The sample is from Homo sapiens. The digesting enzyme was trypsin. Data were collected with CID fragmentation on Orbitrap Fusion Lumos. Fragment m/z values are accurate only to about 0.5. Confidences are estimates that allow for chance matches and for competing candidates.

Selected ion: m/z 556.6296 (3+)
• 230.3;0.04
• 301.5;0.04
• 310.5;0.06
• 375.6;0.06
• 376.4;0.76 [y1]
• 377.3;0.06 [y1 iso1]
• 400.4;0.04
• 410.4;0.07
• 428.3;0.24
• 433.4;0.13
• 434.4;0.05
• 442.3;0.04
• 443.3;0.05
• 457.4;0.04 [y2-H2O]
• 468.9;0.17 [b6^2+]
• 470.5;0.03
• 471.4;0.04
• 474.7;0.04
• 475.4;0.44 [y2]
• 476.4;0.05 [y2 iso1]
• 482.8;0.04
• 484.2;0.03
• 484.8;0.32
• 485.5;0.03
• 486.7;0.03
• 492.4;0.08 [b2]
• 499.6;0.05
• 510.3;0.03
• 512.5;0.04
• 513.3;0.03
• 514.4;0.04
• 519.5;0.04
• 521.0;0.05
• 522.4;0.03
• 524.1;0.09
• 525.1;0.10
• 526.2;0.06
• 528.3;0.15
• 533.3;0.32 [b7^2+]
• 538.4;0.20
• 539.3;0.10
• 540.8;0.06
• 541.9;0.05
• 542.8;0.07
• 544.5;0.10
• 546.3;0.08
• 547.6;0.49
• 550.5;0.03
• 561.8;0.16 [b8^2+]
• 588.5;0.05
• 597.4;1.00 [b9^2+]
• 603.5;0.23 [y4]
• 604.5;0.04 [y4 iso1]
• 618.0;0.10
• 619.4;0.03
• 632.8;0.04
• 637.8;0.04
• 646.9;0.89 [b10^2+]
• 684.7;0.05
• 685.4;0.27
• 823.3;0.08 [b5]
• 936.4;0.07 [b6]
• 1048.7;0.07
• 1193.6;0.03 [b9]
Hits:
  (tmt)-IC(mmts)SEDLEGAVK(tmt)	99%
Theoretical neutral mass: 1666.8676 Da; Mass error: -0.4 ppm; Source protein: Endosome/lysosome-associated apoptosis and autophagy regulator 1 (ELAPOR1, Q6UXG2); Protein's organism: Homo sapiens; Precursor neutral mass: 1666.867 Da; Order not fixed by the main ion series: I1-C2, S3-D5